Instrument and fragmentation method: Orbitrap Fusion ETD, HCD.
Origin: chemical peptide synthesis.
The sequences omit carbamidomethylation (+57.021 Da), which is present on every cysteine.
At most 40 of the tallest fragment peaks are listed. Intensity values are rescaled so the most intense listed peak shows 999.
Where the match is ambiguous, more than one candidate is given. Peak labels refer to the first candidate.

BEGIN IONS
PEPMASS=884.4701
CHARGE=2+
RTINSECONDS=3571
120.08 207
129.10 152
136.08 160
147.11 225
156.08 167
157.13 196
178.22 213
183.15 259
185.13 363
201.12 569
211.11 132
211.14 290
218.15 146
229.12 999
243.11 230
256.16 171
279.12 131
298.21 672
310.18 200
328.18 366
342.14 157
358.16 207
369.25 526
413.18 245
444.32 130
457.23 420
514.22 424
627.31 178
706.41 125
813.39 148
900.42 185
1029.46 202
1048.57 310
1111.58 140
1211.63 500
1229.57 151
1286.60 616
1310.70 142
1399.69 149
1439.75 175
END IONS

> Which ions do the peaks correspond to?
156.08,y1
157.13,a2
185.13,b2
298.21,b3
342.14,y3
369.25,b4
413.18,y4
514.22,y5
627.31,y6
813.39,y7
900.42,y8
1029.46,y9
1229.57,y11
1286.60,y12
1399.69,y13

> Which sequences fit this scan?
#1 ALLALGSLESWITAGEH	confident

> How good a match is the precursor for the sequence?
The m/z should be 884.4674 in theory, so the error is +3.0 ppm.

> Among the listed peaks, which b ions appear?
b2, b3 and b4.

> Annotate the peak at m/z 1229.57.
m/z 1229.57 = y11; the last 11 residues (SLESWITAGEH), charge 1+.